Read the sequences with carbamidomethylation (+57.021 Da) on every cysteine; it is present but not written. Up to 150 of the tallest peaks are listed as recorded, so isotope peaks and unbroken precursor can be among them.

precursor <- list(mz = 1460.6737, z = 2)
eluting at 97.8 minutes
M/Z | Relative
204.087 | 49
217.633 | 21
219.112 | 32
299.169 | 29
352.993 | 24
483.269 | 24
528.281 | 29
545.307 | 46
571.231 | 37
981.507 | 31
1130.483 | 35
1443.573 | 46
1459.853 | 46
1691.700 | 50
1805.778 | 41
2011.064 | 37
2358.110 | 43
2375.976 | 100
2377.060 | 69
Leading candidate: AFVNLPTEN[+0.9840]ELTFNAEEYSDISEMR
Posterior probability: 25%
Next best: AFVNLPTENELTFN[+0.9840]AEEYSDISEMR (confidence 10%)
These differ only in where the modification sits.
Precursor neutral mass: 2919.333 Da
Peak labels for the first candidate: y14 = 1691.70, y20 = 2375.98, b2 = 219.11, b5 = 545.31, b5-NH3 = 528.28

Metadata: The sample is from Mus musculus. Sample conditions: material: brain tryptic digest; dose: 100 ng peptide injected. Proteolytic enzyme: trypsin. The instrument in this experiment was Q Exactive; ions were fragmented by HCD.